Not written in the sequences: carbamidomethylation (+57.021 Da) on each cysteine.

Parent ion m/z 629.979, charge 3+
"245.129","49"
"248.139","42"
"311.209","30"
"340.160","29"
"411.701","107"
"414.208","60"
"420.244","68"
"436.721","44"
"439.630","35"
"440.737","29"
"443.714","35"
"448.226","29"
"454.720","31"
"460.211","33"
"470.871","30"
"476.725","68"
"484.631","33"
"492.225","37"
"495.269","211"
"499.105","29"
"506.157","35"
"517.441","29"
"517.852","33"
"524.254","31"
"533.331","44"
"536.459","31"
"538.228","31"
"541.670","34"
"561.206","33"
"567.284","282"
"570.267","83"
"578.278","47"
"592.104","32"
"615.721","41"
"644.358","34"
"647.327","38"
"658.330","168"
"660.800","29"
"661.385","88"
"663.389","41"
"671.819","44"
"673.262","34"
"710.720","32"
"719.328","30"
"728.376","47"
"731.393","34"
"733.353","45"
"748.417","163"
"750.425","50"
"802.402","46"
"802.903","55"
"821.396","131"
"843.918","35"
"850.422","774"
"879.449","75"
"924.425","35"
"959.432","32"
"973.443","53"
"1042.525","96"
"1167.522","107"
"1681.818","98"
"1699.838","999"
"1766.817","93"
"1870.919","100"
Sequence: STPFLHYYMSQISSVK, 0.99
Monoisotopic mass: 1886.9237 Da
Explained intensity: 63%
Bond coverage: 9 of 15
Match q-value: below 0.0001
Protein match: Retinoic acid receptor responder (Tazarotene induced) 1 (RARRES1, Q0P5D6)
Position in protein: 202-217
Organism: Bos taurus
Neutral mass: 1886.915 Da
Order taken from the database: S1-T2, P3-F4, H6-Y7, S13-K16
Peak identities:
| m/z | ion |
|---|---|
| 245.129 | int. PF |
| 420.244 | y4 |
| 495.269 | int. PFLH |
| 533.331 | y5 |
| 567.284 | y14 3+ |
| 644.358 | y6-NH3 |
| 658.330 | int. PFLHY |
| 661.385 | y6 |
| 671.819 | y11 2+ |
| 728.376 | y12 2+ |
| 731.393 | y7-NH3 |
| 748.417 | y7 |
| 821.396 | int. PFLHYY |
| 850.422 | y14 2+ |
| 879.449 | y8 |
| 1042.525 | y9 |
| 1681.818 | y14-H2O |
| 1699.838 | y14 |

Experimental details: Species of origin: Bos taurus. Embryo pools lysed, reduced, alkylated and Trypsin/LysC digested with PreOmics iST kit; one embryo-equivalent (~300 ng) on Aurora C18 nanoLC column, 120 min gradient, timsTOF Pro DDA-PASEF; spectral counting quantification. Recorded for this sample: strain: Holstein (donor dams); material: pooled embryos; setting: developed in vivo; time: 8-12 cell stage. Protease: trypsin. The measurements were made on timsTOF Pro.